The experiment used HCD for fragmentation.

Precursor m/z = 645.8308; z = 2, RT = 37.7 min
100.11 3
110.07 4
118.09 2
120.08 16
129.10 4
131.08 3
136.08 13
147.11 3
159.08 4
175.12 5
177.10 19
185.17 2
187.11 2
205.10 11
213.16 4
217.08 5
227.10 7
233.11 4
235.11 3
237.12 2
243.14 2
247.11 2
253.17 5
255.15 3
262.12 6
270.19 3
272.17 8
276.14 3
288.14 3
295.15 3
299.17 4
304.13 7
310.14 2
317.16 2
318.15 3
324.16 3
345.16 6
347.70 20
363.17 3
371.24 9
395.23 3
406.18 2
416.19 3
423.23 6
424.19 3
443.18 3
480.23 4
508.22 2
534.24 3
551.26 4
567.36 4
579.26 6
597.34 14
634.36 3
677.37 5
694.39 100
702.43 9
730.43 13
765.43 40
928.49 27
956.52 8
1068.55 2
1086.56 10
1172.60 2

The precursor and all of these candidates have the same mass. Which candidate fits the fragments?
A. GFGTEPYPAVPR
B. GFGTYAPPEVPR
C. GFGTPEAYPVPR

GFGTYAPPEVPR, candidate B. Series b and y, matched ions: 8 for A, 12 for B and 8 for C.

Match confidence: confident
Fragment matches: y1 = 175.12 | y2 = 272.17 | y3 = 371.24 | y5 = 597.34 | y6 = 694.39 | y6 2+ = 347.70 | y7 = 765.43 | y8 = 928.49 | y10 = 1086.56 | b2 = 205.10 | b3 = 262.12 | b4 = 363.17 | y2-NH3 = 255.15 | y6-NH3 = 677.37 | y10-H2O = 1068.55 | b4-H2O = 345.16 | b5-H2O = 508.22 | b6-H2O = 579.26 | a2 = 177.10 | int(GT-CO) = 131.08 | int(GT) = 159.08 | int(PE) = 227.10 | int(YA) = 235.11 | int(PPE) = 324.16 | int(PPEV) = 423.23 | Imm-F = 120.08 | Imm-Y = 136.08